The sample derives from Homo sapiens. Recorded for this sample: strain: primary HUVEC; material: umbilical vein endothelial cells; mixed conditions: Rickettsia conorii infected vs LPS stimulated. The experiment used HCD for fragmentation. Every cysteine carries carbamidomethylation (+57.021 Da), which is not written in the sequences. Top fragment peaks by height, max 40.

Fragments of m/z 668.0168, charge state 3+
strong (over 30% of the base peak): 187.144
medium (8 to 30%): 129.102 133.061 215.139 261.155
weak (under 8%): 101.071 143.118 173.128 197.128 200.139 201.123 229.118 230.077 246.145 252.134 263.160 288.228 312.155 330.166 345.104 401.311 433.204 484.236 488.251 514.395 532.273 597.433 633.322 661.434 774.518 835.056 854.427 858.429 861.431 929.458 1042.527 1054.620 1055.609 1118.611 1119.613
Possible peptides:
- TIDDLKDQIVDLTVGN[+0.9840]NK 95%
Mods: deamidation on N16; Calculated monoisotopic mass: 2001.0266 Da; Protein: Keratin, type I cytoskeletal 9 (KRT9, P35527); Species: Homo sapiens; Order taken from the database: T1-I2, D4-Q8, I9-V10, D11-L12, G15-N16, N17-K18
Peak identities:
- a2, 187.144
- b2, 215.139
- y2, 261.155
- y1-H2O, 129.102
- immonium Q, 101.071
- y4, 433.204
- b8, 929.458
- b3, 330.166
- int. TV, 201.123
- int. ID, 229.118
- y8, 861.431
- y6, 633.322
- b2-H2O, 197.128
- y5, 532.273
- int. N[+0.9840]N, 230.077
- b3-H2O, 312.155
- int. TV-CO, 173.128